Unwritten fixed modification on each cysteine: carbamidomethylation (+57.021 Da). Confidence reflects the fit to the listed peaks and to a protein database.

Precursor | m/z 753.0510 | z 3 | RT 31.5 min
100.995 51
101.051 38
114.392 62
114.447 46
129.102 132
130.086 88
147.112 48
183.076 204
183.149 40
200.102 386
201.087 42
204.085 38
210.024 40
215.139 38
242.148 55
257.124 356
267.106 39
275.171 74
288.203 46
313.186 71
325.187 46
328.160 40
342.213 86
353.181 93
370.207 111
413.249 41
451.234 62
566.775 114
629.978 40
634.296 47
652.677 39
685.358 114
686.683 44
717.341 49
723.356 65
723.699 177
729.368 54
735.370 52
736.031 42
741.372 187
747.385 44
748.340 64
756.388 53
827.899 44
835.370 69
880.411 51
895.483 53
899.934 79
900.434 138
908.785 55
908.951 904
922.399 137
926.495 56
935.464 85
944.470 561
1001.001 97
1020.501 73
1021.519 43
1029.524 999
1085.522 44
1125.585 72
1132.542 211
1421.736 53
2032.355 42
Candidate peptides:
1. AQGLAPSERSKPLSSGTGEEQK, 0.90
Elemental formula: C93H157N29O36
Explained intensity: 73%
Backbone bonds with an ion: 11 of 21
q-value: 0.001
Source protein: Protein bassoon (BSN, Q9UPA5)
Position in protein: 737-758
Peptide ends: one end was not made by the enzyme
What each peak is: y(1)-H2O (129.102); y(1)-NH3 (130.086); y(1) (147.112); b(2)-NH3 (183.076); b(2) (200.102); internal GLA (242.148); b(3) (257.124); y(2) (275.171); internal SKP (313.186); a(4) (342.213); b(4)-NH3 (353.181); b(4) (370.207); y(11)++ (566.775); internal PSERSK (685.358); y(20)+++ (686.683); y(21)+++ (729.368); y(7) (748.340); y(8) (835.370); y(17)-H2O++ (899.934); y(17)-NH3++ (900.434); y(17)++ (908.951); y(9) (922.399); y(18)-H2O++ (935.464); y(18)++ (944.470); y(19)++ (1001.001); y(20)++ (1029.524); b(11) (1125.585); y(11) (1132.542)

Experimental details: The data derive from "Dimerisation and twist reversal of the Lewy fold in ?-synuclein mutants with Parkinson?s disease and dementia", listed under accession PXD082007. Source species: Homo sapiens. Sample details: material: brain; extract: sarkosyl-insoluble fraction; method: label-free LC-MS/MS, Q Exactive Plus. Proteins were proteolysed with trypsin. Fragmentation = HCD.